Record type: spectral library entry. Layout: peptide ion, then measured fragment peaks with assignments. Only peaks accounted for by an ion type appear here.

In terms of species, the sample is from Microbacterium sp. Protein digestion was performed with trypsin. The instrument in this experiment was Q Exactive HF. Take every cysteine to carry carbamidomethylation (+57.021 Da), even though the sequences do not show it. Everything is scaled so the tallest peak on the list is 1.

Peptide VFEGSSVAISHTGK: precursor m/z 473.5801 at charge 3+
102.055,0.05 E immonium
110.071,0.25 H immonium
120.081,1.00 F immonium
129.102,0.16 y1-H2O+
130.087,0.02 y1-NH3+
147.113,0.06 y1+
169.060,0.02 internal EG-H2O
187.071,0.03 internal EG
204.133,0.02 y2+
219.149,0.45 a2+
225.096,0.05 internal SH
247.143,0.13 b2+
249.123,0.17 internal FE-CO
256.092,0.02 internal EGS-H2O
274.104,0.02 internal EGS
277.118,0.11 internal FE
305.181,0.10 y3+
334.140,0.02 internal FEG
442.245,0.03 y4+
511.264,0.03 y5-H2O+
529.272,0.18 y5+
642.355,0.16 y6+
695.374,0.02 y7-H2O+
713.396,0.33 y7+
812.458,0.03 y8+
899.496,0.02 y9+
1043.549,0.07 y11+
P(correct): 99%

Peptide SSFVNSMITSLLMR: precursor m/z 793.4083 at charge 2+
120.081,1.00 F immonium
175.119,0.13 y1+
201.124,0.03 internal SL
304.129,0.41 b3-H2O+
306.159,0.04 y2+
322.141,0.19 b3+
421.212,0.03 b4+
619.360,0.08 y5+
720.408,0.19 y6+
833.492,0.23 y7+
964.534,0.17 y8+
1051.559,0.25 y9+
1148.573,0.05 y10-NH3+
1165.610,0.48 y10+
1264.670,0.10 y11+
P(correct): 99%

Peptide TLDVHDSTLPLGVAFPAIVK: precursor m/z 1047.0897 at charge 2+
147.113,0.09 y1+
169.097,0.29 internal PA
246.181,0.25 y2+
253.093,0.14 internal HD
282.183,0.29 internal PAI
330.166,0.33 b3+
381.250,0.11 internal LPLG
527.356,0.67 y5+
538.299,0.11 a5+
566.295,0.14 b5+
674.419,0.08 y6+
681.321,0.29 b6+
745.462,0.12 y7+
851.384,0.29 b8-H2O+
869.402,0.12 b8+
901.543,0.12 y9+
964.474,0.46 b9-H2O+
982.487,0.38 b9+
1111.686,1.00 y11+
1224.769,0.12 y12+
1412.849,0.28 y14+
1419.737,0.16 b14+
1527.864,0.36 y15+
1566.813,0.17 b15+
1664.939,0.11 y16+
P(correct): 99%